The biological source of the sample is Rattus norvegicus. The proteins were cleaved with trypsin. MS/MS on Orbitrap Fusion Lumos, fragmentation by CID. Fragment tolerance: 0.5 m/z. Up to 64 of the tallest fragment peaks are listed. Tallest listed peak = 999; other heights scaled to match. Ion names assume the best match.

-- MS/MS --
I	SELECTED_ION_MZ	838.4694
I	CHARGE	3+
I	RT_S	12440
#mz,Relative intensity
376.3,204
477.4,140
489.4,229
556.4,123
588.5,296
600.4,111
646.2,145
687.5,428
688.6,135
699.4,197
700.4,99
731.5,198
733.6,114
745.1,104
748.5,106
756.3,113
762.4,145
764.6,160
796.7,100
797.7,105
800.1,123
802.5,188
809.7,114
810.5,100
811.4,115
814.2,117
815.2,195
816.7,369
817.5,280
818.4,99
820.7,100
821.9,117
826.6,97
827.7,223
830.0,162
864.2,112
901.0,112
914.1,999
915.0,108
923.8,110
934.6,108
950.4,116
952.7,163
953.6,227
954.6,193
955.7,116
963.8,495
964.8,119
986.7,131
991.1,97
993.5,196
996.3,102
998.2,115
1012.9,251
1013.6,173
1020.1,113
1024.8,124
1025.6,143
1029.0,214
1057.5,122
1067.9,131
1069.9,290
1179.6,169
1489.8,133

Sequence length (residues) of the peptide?
It contains 19 residues.

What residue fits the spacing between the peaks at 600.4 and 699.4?
Measured gap 99.0 versus residue mass 99.1: a match to valine (V).

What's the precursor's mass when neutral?
A neutral mass of 2512.386 Da follows from (m/z − 1.00728) × 3.

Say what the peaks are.
y1 (376.3), y6^2 or y10^3 (477.4), y2 (489.4), y3 (588.5), b4 (600.4), y4 (687.5), y4+i (688.6), b5 (699.4), b5+i (700.4), y12^2 (815.2), y5 (816.7), b15^2 (914.1), y6 (953.6), b16^2 (963.8), y17^2 (1029.0), b18^2 (1069.9), b12 (1489.8)

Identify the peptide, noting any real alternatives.
1. [TMT6plex]-VEAAVGESLFQEAHEVVLK[TMT6plex] 0.99

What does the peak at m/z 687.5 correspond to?
m/z: 687.5 | Ion: y4 | Description: the last 4 residues (VVLK), charge 1+

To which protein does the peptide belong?
glutathione transferase (Gstt3, A0A8I6GKZ0), residues 255 to 273.

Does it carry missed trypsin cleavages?
Zero.

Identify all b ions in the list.
b4, b5, b12, b15, b16 and b18.